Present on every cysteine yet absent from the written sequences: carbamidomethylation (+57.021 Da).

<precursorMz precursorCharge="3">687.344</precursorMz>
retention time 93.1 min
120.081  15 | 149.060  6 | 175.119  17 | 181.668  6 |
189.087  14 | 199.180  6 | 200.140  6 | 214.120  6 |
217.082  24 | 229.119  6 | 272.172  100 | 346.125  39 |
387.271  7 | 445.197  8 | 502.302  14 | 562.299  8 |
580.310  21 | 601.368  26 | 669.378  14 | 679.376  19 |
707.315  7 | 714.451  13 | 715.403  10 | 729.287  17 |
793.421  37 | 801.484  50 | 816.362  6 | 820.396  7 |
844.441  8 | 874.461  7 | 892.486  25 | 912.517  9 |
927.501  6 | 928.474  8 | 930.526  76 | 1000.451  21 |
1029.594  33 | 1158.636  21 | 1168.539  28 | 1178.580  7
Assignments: 175.119 y1, 272.172 y2, 816.362 y7, 1000.451 y9, 1168.539 y11, 580.310 b5, 679.376 b6, 793.421 b7, 892.486 b8, 562.299 b5-H2O
What it could be:
* HLDTIVNVPAPSWDAGDPR - 90%
Modified residues: none | Formula: C91H138N26O29 | Calculated mass: 2059.0123 Da | Backbone bonds with an ion: 8 of 18 | Protein's organism: Mycobacterium tuberculosis
Probably mixed in: SEEVESIVDIVR (2+), giving 217.082 b2, 346.125 b3, 387.271 y3, 445.197 b4, 502.302 y4, 601.368 y5, 714.451 y6, 801.484 y7, 930.526 y8, 1029.594 y9, 1158.636 y10

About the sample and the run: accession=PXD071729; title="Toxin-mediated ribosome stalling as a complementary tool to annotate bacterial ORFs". Sampled organism(s): Mycobacterium tuberculosis H37Rv. Enzyme: trypsin. The instrument used was Orbitrap Eclipse.